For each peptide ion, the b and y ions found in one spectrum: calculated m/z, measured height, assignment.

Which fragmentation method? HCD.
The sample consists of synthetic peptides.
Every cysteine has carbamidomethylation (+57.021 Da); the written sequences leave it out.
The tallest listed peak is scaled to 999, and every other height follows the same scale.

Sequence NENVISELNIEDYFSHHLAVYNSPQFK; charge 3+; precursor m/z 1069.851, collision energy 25
244.093	521	b2
358.136	608	b3
457.204	999	b4
570.288	261	b5
883.431	217	y7
982.499	43	y8
1041.489	217	y17++
1053.536	130	y9
1098.031	87	y18++
1155.053	348	y19++
1166.620	87	y10
1211.595	304	y20++
1276.116	174	y21++
1319.632	869	y22++
1376.174	652	y23++
1425.708	130	y24++
1482.730	87	y25++

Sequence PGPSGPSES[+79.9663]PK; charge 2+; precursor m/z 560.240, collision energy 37
147.113	100	y1
155.081	999	b2
244.166	739	y2
252.134	40	b3
339.166	120	b4
362.649	90	y6++
391.160	70	y7++
396.188	120	b5
411.164	150	y3
483.202	539	y9++
493.241	50	b6
540.207	40	y4
580.273	40	b7
709.315	30	b8
724.291	430	y6
781.313	729	y7
868.345	929	y8
965.398	220	y9
1022.419	460	y10

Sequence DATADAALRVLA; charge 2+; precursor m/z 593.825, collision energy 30
187.071	509	b2
203.139	240	y2
288.119	460	b3
359.156	110	b4
443.225	260	b9++
458.309	210	y4
474.183	50	b5
571.393	300	y5
642.430	440	y6
713.467	629	y7
828.494	999	y8
885.442	200	b9
899.531	589	y9
984.511	490	b10
1000.579	230	y10

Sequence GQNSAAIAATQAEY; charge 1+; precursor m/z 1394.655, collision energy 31
186.087	270	b2
300.130	400	b3
387.162	250	b4
458.199	979	b5
529.237	699	b6
642.321	999	b7
713.358	859	b8
1013.501	390	b11

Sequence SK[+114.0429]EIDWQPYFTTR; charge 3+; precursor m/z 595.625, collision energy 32
175.119	30	y1
276.167	10	y2
330.177	60	b2
377.214	50	y3
392.703	150	y6++
437.209	30	b6++
459.220	80	b3
524.283	200	y4
572.304	60	b4
687.331	400	b5
784.399	999	y6
873.410	80	b6
912.457	10	y7
1001.469	30	b7

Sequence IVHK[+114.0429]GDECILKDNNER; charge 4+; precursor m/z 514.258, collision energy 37
175.119	230	y1
213.160	70	b2
304.162	70	y2
325.193	10	b5++
350.219	140	b3
388.188	310	y6++
418.204	100	y3
427.220	30	b10+++
444.730	270	y7++
447.227	30	b7++
501.272	140	y8++
527.243	40	b8++
532.247	480	y4
581.288	190	y9++
592.357	20	b4
614.623	150	y14+++
645.809	90	y10++
647.274	999	y5
647.646	50	y15+++
703.322	30	y11++
731.833	300	y12++
764.405	30	b6
775.369	919	y6
852.902	80	y13++
888.453	619	y7
1001.537	100	y8
1053.478	30	b8
1161.568	40	y9
1290.611	20	y10
1462.659	20	y12

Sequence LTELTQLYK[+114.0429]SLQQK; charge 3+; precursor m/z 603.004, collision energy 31
147.113	140	y1
215.139	360	b2
275.171	120	y2
344.182	140	b3
403.230	160	y3
423.246	120	y6++
504.777	110	y7++
516.314	140	y4
561.319	150	y8++
602.832	90	b9++
603.346	999	y5
625.349	50	y9++
675.872	150	y10++
686.372	110	b6
732.414	180	y11++
796.936	240	y12++
845.484	470	y6
847.460	410	y13++
1008.547	539	y7
1121.631	280	y8
1249.690	90	y9

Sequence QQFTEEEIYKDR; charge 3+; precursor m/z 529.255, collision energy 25
175.119	61	y1
257.124	61	b2
291.156	30	y4++
347.698	61	y5++
412.219	91	y6++
418.241	61	y3
476.740	212	y7++
541.262	424	y8++
581.304	182	y4
591.786	818	y9++
665.320	999	y10++
694.388	61	y5
729.349	30	y11++

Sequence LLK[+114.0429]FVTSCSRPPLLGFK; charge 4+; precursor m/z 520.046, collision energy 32
147.113	170	y1
227.175	140	b2
235.160	20	b3++
294.181	100	y2
308.694	10	b4++
351.203	160	y3
386.242	20	y7++
408.753	10	b6++
421.229	20	y11+++
454.911	10	y12+++
464.287	110	y4
469.313	100	b3
507.808	150	y9++
532.284	10	b8++
587.824	350	y10++
616.382	140	b4
617.670	100	y15+++
631.340	719	y11++
653.850	20	b10++
655.364	40	y16+++
674.424	20	y6
681.864	999	y12++
715.450	80	b5
731.398	250	y13++
771.476	130	y7
804.932	160	y14++
807.445	10	b13++
1014.609	20	y9
1174.640	20	y10
1261.672	10	y11

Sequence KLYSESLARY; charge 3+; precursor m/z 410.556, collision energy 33
182.081	120	y1
242.186	50	b2
338.182	110	y2
405.250	60	b3
409.219	999	y3
411.224	150	b7++
492.282	100	b4
522.303	370	y4
609.336	340	y5
621.324	80	b5
708.356	90	b6
738.378	30	y6

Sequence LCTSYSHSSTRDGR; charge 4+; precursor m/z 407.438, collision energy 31
175.119	80	y1
232.140	759	y2
274.122	90	b2
305.818	80	y8+++
334.829	90	y9+++
346.178	90	y6++
347.167	90	y3
375.170	10	b3
389.183	100	y10+++
389.694	330	y7++
418.194	150	y11+++
451.876	80	y12+++
458.223	360	y8++
484.877	40	b13+++
501.739	929	y9++
505.220	70	y13+++
583.271	719	y10++
626.787	999	y11++
677.311	240	y12++
778.380	40	y7

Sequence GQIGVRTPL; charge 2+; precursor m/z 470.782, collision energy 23
186.087	899	b2
229.155	120	y2
299.171	170	b3
330.202	30	y3
356.193	30	b4
378.242	200	y7++
405.235	20	b8++
442.272	10	y8++
455.261	30	b5
486.303	130	y4
585.372	100	y5
611.362	30	b6
642.393	999	y6
712.410	90	b7
755.477	649	y7

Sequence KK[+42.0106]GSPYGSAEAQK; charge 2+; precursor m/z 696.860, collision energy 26
147.113	240	y1
275.171	170	y2
299.208	460	b2
346.208	320	y3
356.229	60	b3
443.261	290	b4
459.738	30	b9++
475.251	90	y4
519.249	20	y10++
524.259	210	b10++
546.288	40	y5
559.777	120	b11++
623.807	190	b12++
632.812	609	y12++
633.320	290	y6
690.342	210	y7
703.377	140	b6
760.399	40	b7
847.431	90	b8
853.405	30	y8
918.468	110	b9
950.458	769	y9
1037.490	130	y10
1047.510	330	b10
1094.511	999	y11
1118.548	400	b11
1246.606	350	b12
1264.617	529	y12

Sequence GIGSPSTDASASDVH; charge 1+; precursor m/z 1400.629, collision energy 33
156.077	999	y1
255.145	579	y2
370.172	200	y3
457.204	430	y4
528.241	300	y5
615.273	539	y6
686.310	589	y7
786.363	200	b9
801.337	250	y8
902.385	160	y9
989.417	110	y10
1086.470	669	y11
1146.491	290	b13
1173.502	180	y12
1230.523	260	y13